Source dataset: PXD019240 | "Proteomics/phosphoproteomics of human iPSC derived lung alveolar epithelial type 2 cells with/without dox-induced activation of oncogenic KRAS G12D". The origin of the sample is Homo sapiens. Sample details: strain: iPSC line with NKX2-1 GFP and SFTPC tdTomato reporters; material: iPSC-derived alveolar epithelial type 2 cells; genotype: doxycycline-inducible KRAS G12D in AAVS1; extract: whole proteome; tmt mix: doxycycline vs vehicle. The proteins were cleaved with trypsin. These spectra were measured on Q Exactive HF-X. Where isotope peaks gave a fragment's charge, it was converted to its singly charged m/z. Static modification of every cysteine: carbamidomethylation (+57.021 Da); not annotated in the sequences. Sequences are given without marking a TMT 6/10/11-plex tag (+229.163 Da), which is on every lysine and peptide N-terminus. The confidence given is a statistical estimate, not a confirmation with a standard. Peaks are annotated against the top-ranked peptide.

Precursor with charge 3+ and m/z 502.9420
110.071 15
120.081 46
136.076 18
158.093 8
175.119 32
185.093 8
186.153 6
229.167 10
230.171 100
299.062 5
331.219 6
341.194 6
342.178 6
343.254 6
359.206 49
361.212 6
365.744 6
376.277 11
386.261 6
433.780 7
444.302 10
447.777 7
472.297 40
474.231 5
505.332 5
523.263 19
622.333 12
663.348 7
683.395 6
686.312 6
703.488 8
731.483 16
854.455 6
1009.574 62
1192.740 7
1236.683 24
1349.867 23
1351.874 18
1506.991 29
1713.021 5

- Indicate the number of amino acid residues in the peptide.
  A total of 11 residues.

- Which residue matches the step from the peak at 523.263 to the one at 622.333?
  A difference of 99.070 is observed; it matches valine (V), residue mass 99.068.

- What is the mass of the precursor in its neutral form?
  The expression (m/z − 1.00728) × 3 evaluates to 1505.804 Da.

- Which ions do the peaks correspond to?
  120.081 (Imm-F), 158.093 (y1-NH3), 175.119 (y1), 230.171 (whole tag), 331.219 (a1), 444.302 (a2), 472.297 (b2), 523.263 (y4), 622.333 (y5), 683.395 (b4)

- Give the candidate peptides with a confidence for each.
  EIPNTTVSNFR
Reliability: 0.95